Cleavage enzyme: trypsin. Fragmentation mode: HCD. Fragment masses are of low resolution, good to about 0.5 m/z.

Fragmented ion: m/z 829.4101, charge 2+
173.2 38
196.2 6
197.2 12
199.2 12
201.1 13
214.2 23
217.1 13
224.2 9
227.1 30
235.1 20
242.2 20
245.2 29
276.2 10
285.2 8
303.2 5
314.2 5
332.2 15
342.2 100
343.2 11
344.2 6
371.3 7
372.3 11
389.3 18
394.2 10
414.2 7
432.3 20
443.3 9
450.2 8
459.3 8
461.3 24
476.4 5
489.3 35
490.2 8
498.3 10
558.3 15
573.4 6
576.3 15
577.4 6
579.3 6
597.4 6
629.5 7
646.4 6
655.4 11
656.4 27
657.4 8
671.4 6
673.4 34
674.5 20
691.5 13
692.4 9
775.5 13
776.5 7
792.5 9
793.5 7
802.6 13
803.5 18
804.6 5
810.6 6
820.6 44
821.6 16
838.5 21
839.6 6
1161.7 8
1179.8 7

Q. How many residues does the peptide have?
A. Number of residues: 15.

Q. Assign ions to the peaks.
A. [(245.2, "y2"), (332.2, "y3"), (242.2, "b2"), (389.3, "b3"), (476.4, "b4"), (691.5, "b7"), (838.5, "b8"), (1179.8, "b11"), (227.1, "y2-H2O"), (314.2, "y3-H2O"), (461.3, "y4-H2O"), (576.3, "y5-H2O"), (224.2, "b2-H2O"), (371.3, "b3-H2O"), (372.3, "b3-NH3"), (459.3, "b4-NH3"), (573.4, "b6-NH3"), (673.4, "b7-H2O"), (1161.7, "b11-H2O"), (214.2, "a2"), (810.6, "a8"), (577.4, "y5-H2O 13C"), (839.6, "b8 13C")]

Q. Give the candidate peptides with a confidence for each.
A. QLFSGGTFPEDFSIL
Match confidence: 99%

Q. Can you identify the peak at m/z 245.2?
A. The ion y2 accounts for m/z 245.2: the last 2 residues (IL), charge 1+.

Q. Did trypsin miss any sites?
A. None were missed.

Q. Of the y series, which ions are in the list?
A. y2 and y3.

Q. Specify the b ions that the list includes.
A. b2, b3, b4, b7, b8 and b11.